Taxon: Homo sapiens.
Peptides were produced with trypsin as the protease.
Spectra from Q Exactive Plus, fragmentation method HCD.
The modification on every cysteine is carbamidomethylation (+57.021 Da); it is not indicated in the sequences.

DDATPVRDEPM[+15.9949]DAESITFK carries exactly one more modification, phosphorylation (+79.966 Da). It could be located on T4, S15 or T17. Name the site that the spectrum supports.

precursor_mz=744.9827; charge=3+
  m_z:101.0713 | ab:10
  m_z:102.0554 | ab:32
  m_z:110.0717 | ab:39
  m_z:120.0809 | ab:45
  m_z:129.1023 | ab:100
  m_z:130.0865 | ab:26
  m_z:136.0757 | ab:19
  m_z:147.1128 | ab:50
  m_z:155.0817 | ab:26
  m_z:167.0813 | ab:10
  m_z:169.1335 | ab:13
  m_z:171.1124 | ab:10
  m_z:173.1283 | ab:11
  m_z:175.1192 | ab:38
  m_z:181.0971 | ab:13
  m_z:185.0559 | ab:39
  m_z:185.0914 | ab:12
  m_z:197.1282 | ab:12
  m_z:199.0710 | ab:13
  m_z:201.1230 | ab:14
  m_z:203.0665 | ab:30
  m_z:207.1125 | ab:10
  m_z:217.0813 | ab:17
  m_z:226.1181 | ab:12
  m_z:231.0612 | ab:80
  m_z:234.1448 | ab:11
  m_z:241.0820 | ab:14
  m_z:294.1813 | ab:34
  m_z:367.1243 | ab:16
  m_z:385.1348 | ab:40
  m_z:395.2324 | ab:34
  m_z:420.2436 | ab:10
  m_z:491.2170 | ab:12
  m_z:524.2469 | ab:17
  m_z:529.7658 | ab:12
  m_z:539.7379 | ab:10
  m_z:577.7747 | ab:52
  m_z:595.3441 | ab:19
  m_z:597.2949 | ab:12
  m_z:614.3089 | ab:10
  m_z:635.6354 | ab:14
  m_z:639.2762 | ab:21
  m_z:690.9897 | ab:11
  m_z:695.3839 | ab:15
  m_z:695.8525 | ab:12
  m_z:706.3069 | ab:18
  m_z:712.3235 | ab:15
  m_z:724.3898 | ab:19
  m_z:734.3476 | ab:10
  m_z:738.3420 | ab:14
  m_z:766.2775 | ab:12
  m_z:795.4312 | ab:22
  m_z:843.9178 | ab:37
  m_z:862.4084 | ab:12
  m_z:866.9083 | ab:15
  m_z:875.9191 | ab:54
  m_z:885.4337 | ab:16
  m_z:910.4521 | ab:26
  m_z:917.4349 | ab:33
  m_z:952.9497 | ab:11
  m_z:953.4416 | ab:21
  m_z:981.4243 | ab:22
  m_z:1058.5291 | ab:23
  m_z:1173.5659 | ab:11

T4 accounts for y10++ at 577.7747, y15++ at 875.9191 and y8 at 910.4521, which S15 cannot do. What is seen for y3 at 395.2324, y10++ at 577.7747 and y15++ at 875.9191 fits T4 and does not fit T17. Assigned site T4: DDAT[+79.9663]PVRDEPM[+15.9949]DAESITFK.

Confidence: almost certain
Fragment annotation:
| m/z | ion |
|---|---|
| 102.06 | imm(E) |
| 120.08 | imm(F) |
| 129.10 | y1-H2O |
| 130.09 | y1-NH3 |
| 147.11 | y1 |
| 169.13 | internal PV-CO |
| 173.13 | internal SI-CO |
| 197.13 | internal PV |
| 199.07 | internal ES-H2O |
| 201.12 | internal SI |
| 203.07 | a2 |
| 217.08 | internal ES |
| 231.06 | b2 |
| 294.18 | y2 |
| 385.13 | b4-H3PO4 |
| 395.23 | y3 |
| 491.22 | b9-H3PO4++ |
| 577.77 | y10++ |
| 595.34 | y5 |
| 597.29 | internal PVRDE |
| 712.32 | precursor-H3PO4+++ |
| 724.39 | y6 |
| 795.43 | y7 |
| 843.92 | y15-CH4SO++ |
| 866.91 | y15-H2O++ |
| 875.92 | y15++ |
| 910.45 | y8 |
| 917.43 | y16-H3PO4++ |
| 952.95 | y17-H3PO4++ |
| 981.42 | b9-H3PO4 |